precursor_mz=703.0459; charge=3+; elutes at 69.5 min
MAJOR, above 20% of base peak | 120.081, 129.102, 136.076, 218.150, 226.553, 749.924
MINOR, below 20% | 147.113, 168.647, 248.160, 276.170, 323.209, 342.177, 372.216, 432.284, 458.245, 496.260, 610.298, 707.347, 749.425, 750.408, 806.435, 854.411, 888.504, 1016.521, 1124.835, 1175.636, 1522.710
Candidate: YGFKNPPKTWDELVTIAK [probable, 90%]
Mods: none | Elemental formula: C100H151N23O27 | Mass error: +0.4 ppm | Bonds covered: 8 of 17 | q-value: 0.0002 | From protein: Carbohydrate ABC transporter substrate-binding protein, CUT1 family (SAMN02745226_00049, A0A1M7RR52) | Taxon: Fervidobacterium gondwanense | Measured neutral mass: 2106.116 Da
Identified fragments: 120.081 (Imm-F); 129.102 (y1-H2O+); 136.076 (Imm-Y); 147.113 (y1+); 218.150 (y2+); 276.170 (int. FK); 323.209 (int. PPK); 432.284 (y4+); 458.245 (b8-NH3++); 496.260 (b4+); 610.298 (b5+); 707.347 (b6+); 749.425 (y13++); 749.924 (y13++ M+1); 806.435 (y14++); 888.504 (y8+); 1016.521 (b9-NH3+); 1175.636 (y10+)

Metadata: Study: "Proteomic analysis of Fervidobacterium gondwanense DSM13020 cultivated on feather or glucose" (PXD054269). The origin of the sample is Fervidobacterium gondwanense DSM 13020. The proteins underwent trypsin digestion. Spectra from Orbitrap Exploris 480.